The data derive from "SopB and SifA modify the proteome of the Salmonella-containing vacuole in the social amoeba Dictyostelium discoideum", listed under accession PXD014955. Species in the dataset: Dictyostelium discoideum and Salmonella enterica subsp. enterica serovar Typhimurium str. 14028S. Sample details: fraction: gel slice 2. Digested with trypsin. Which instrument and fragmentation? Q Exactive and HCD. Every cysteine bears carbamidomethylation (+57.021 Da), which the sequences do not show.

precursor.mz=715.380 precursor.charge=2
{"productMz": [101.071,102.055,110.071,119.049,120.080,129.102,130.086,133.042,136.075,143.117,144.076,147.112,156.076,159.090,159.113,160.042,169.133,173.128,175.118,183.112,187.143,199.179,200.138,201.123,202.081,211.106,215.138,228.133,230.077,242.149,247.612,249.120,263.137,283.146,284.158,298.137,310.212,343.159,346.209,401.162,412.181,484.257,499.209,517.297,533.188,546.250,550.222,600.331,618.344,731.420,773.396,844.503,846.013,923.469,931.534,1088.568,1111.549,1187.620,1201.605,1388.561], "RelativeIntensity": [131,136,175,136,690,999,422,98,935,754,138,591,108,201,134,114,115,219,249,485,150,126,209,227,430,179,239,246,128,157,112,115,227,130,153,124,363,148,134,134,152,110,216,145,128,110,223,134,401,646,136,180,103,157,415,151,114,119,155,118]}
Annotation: {"imm(Q)": 101.071, "imm(E)": 102.055, "y(1)-H2O": 129.102, "y(1)-NH3": 130.086, "y(1)": 147.112, "a(2)": 183.112, "b(2)": 211.106, "b(3)": 298.137, "b(4)": 412.181, "b(5)": 499.209, "y(4)": 517.297, "y(5)-H2O": 600.331, "y(5)": 618.344, "y(6)": 731.420, "y(7)": 844.503, "y(8)": 931.534}
Match: (-17.03)-QVSNSSLLTEQLK
Assignment confidence: almost certain
Chemical formula: C61H104N16O23; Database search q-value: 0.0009; Protein match: Midasin (mdn1, Q869L3); Protein positions: 1535-1547; Taxon: Dictyostelium discoideum; Neutral mass: 1428.745 Da; Order taken from the database: Q1-V2, E10-L12